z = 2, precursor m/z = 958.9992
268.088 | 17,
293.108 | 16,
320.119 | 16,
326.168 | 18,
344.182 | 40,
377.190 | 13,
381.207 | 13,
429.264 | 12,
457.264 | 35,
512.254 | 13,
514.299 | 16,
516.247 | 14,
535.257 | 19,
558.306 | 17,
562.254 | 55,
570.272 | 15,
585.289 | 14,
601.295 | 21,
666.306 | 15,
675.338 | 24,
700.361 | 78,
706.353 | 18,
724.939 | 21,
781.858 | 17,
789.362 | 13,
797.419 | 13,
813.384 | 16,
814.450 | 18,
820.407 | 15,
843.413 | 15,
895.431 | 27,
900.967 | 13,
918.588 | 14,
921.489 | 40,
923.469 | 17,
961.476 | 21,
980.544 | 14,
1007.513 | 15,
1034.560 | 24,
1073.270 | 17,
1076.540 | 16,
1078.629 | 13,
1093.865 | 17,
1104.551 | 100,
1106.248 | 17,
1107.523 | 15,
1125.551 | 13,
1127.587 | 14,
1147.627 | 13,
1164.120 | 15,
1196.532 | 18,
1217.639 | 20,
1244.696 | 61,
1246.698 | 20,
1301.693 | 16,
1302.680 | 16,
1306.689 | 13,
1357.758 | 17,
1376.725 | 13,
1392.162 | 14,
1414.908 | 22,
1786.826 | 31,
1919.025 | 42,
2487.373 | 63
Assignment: ILEWSALPLLDTSSSER
Confidence: 90%
Modifications: none
Calculated monoisotopic mass: 1915.9891 Da
Explained intensity: 16%
Cleavages seen: 4 of 16
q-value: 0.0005
From protein: Lamin tail domain-containing protein 2 (Lmntd2, Q0VET5)
Measured neutral mass: 1915.984 Da
Residues whose order the peaks leave open: I1-A6, L9-D11, T12-R17
Fragment matches:
y6 666.31
b6 700.36
y9 1007.51
y10 1104.55
y11 1217.64

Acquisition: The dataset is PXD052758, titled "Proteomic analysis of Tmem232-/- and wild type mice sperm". The analysed material came from Mus musculus. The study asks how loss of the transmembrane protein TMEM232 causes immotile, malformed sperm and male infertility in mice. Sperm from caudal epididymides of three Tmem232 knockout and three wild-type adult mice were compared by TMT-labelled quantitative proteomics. The sample: material: sperm from caudal epididymis; time: 8 weeks old; multiplexed genotypes: Tmem232 knockout and wild type. Protease for the digest: trypsin. The instrument in this experiment was timsTOF Pro. These are deconvoluted peaks, so an ion of higher charge, the precursor included, can appear at its 1+ m/z.